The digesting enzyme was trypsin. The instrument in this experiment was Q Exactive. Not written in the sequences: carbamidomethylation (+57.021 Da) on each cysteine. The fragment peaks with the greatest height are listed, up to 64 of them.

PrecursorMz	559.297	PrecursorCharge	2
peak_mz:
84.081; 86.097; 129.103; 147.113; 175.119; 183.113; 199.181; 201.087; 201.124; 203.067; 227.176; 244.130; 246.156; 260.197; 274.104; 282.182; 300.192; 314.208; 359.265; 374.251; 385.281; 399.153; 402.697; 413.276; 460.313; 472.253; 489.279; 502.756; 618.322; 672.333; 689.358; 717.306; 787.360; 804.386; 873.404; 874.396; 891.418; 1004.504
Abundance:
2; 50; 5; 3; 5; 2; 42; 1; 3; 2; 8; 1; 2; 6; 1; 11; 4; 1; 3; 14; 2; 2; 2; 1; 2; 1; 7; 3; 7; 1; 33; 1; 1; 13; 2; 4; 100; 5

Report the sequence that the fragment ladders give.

Converting the precursor at m/z 559.297 (2+) to neutral mass gives 1116.579 Da.

y-ion ladder, read starting at the C-terminus, from H2O plus a proton (19.018):
y1 175.119: +156.101 = R
y2 246.156: +71.037 = A
y3 374.251: +128.095 = K
y4 489.279: +115.028 = D
y5 618.322: +129.043 = E
y6 689.358: +71.036 = A
y7 804.386: +115.028 = D
y8 891.418: +87.032 = S
y9 1004.504: +113.086 = L/I
From the end of the y ladder to the whole peptide (MH+): 113.08 = L/I

b ions read from the N-terminal end; the starting point is a proton (1.007):
b2 227.176: +226.169 = a mass that would fit L/I + L/I
b3 314.208: +87.032 = S

Peptide match LISDAEDKAR; calc. mass 1116.578 Da. These steps cannot tell L from I.

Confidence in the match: 99%
What each peak is: 84.081 immonium K-NH3; 86.097 immonium L/I; 175.119 y(1); 183.113 IS-H2O internal; 199.181 a(2); 201.087 AE internal; 201.124 IS internal; 203.067 SD internal; 227.176 b(2); 244.130 DK internal; 246.156 y(2); 274.104 SDA internal; 314.208 b(3); 374.251 y(3); 402.697 y(7) 2+; 472.253 y(4)-NH3; 489.279 y(4); 502.756 y(9) 2+; 618.322 y(5); 672.333 y(6)-NH3; 689.358 y(6); 787.360 y(7)-NH3; 804.386 y(7); 873.404 y(8)-H2O; 874.396 y(8)-NH3; 891.418 y(8); 1004.504 y(9)